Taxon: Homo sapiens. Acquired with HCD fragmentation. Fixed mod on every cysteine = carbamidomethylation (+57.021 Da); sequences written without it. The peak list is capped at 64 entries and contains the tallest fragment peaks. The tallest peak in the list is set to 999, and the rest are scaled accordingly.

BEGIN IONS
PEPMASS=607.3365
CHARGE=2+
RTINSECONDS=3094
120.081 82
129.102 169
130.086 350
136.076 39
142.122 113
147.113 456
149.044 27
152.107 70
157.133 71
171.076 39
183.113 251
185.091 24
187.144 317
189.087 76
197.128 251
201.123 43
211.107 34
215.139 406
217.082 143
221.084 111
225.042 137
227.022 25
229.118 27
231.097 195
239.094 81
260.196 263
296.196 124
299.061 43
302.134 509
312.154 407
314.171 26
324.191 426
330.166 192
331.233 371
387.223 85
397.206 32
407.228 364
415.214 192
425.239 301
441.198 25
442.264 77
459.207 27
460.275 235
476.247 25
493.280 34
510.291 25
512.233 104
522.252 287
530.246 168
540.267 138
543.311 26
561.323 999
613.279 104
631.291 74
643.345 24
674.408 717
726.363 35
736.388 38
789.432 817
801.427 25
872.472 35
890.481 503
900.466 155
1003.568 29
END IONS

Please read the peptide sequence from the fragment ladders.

Precursor m/z = 607.3365, charge = 2+, neutral mass = 1212.658 Da.

y ladder, read from the C-terminal end, beginning with water plus a proton (19.018):
y1 147.113: +128.095 = K
y2 260.196: +113.083 = L/I
y3 331.233: +71.037 = A
y4 460.275: +129.042 = E
y5 561.323: +101.048 = T
y6 674.408: +113.085 = L/I
y7 789.432: +115.024 = D
y8 890.481: +101.049 = T
y9 1003.568: +113.087 = L/I
Delta (MH+ - last y): 210.10 = an unassigned stretch

b series, reading in from the N-terminus, initial value a proton (1.007):
b(n) 211.107: +210.100 = an unassigned stretch
b(n) 324.191: +113.084 = L/I
b(n) 425.239: +101.048 = T
b(n) 540.267: +115.028 = D

These steps get as far as {210.100}LTDLTEALK, leaving the gaps open. L stands for leucine or isoleucine, which have the same mass.

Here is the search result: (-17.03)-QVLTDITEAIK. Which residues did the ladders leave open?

210.100: (-17.03)-QV, 210.100 by calculation
The peptide's calculated mass is 1212.660 Da.

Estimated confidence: 0.99
Peak labels:
y1-H2O	129.102
y1-NH3	130.086
y1	147.113
a2	183.113
LT-CO internal	187.144
TD-CO internal	189.087
LT-H2O internal	197.128
DI-CO internal	201.123
b2	211.107
LT internal	215.139
TD internal	217.082
DI internal	229.118
TE internal	231.097
y2	260.196
a3	296.196
TEA internal	302.134
LTD-H2O internal	312.154
EAI internal	314.171
b3	324.191
LTD internal	330.166
y3	331.233
b4-H2O	407.228
ITEA internal	415.214
b4	425.239
y4-H2O	442.264
DITE internal	459.207
y4	460.275
y9-H2O^2	493.280
b5-H2O	522.252
b5	540.267
y5-H2O	543.311
y5	561.323
y6	674.408
b7-H2O	736.388
y7	789.432
y8-H2O	872.472
y8	890.481
y9	1003.568